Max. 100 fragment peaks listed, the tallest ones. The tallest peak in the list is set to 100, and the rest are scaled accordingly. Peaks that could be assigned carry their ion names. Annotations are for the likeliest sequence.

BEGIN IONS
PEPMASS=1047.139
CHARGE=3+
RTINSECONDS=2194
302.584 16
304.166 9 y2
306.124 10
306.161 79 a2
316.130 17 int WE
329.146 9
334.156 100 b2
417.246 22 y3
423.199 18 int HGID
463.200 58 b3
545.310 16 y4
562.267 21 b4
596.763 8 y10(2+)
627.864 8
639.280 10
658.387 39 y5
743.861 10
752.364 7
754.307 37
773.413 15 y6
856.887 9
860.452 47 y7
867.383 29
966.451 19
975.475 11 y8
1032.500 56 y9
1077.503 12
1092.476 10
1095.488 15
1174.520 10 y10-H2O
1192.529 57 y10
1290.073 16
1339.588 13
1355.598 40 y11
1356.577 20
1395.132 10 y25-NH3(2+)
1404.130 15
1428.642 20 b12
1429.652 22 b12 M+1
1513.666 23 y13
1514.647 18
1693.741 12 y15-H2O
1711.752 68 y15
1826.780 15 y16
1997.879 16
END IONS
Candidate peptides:
1) FWEVISDEHGIDPTGTYC(+57.02)GDSDLQLER: 99%
Chemical formula: C136H199N35O49S; Calculated mass: 3138.3877 Da; Matched intensity: 73%; Bond coverage: 16 of 26; From protein: Tubulin beta chain (P10878)

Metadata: The material is from Toxoplasma gondii RH. Recorded for this sample: strain: RH TIR1; material: tachyzoites grown in human foreskin fibroblasts; genotype: parental (RHTIR1); treatment: no auxin (IAA); time: 48 h post-infection; extract: anti-HA immunoprecipitate. Proteins were proteolysed with trypsin. Note that the data were acquired on Q Exactive HF with HCD fragmentation.